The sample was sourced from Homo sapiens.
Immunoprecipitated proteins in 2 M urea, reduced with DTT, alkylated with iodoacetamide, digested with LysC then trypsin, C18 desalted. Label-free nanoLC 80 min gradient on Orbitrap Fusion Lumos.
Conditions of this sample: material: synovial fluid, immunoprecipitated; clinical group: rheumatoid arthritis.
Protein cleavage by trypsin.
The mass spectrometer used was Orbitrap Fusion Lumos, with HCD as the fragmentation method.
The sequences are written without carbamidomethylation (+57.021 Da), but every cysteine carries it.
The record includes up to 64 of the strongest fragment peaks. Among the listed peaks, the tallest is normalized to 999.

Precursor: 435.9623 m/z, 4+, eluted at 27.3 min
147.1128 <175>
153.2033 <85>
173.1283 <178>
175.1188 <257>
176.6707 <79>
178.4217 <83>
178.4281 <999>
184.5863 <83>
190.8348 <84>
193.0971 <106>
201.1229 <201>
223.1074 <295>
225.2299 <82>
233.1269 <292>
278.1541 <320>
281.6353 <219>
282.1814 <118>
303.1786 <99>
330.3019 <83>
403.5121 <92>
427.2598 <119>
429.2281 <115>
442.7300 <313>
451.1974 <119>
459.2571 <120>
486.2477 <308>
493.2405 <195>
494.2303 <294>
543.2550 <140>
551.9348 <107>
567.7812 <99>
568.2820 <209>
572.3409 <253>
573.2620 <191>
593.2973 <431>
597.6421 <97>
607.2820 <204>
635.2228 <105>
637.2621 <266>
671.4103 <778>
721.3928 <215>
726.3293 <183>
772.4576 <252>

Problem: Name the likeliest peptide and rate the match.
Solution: SGKGYNYSYKVSEMK
P(correct): 0.99
Close rivals: nothing close

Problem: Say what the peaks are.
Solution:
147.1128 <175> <y1>
153.2033 <85> <unassigned>
173.1283 <178> <unassigned>
175.1188 <257> <unassigned>
176.6707 <79> <unassigned>
178.4217 <83> <unassigned>
178.4281 <999> <unassigned>
184.5863 <83> <unassigned>
190.8348 <84> <unassigned>
193.0971 <106> <unassigned>
201.1229 <201> <unassigned>
223.1074 <295> <unassigned>
225.2299 <82> <unassigned>
233.1269 <292> <unassigned>
278.1541 <320> <y2>
281.6353 <219> <unassigned>
282.1814 <118> <unassigned>
303.1786 <99> <unassigned>
330.3019 <83> <unassigned>
403.5121 <92> <unassigned>
427.2598 <119> <unassigned>
429.2281 <115> <unassigned>
442.7300 <313> <y7^2>
451.1974 <119> <unassigned>
459.2571 <120> <unassigned>
486.2477 <308> <y8^2>
493.2405 <195> <b5>
494.2303 <294> <y4>
543.2550 <140> <unassigned>
551.9348 <107> <y14^3>
567.7812 <99> <y9^2>
568.2820 <209> <unassigned>
572.3409 <253> <unassigned>
573.2620 <191> <unassigned>
593.2973 <431> <y5>
597.6421 <97> <unassigned>
607.2820 <204> <b6>
635.2228 <105> <unassigned>
637.2621 <266> <unassigned>
671.4103 <778> <unassigned>
721.3928 <215> <y6>
726.3293 <183> <y12-NH3^2>
772.4576 <252> <unassigned>

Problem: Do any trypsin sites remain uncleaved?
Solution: It contains 2, located after K3 and K10.

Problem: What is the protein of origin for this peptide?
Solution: Ficolin-2 (FCN2, Q15485), residues 295 to 309.

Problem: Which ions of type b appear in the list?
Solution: b5 and b6.

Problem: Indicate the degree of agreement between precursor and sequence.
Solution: Calculation gives m/z 435.9620, hence an error of +0.7 ppm.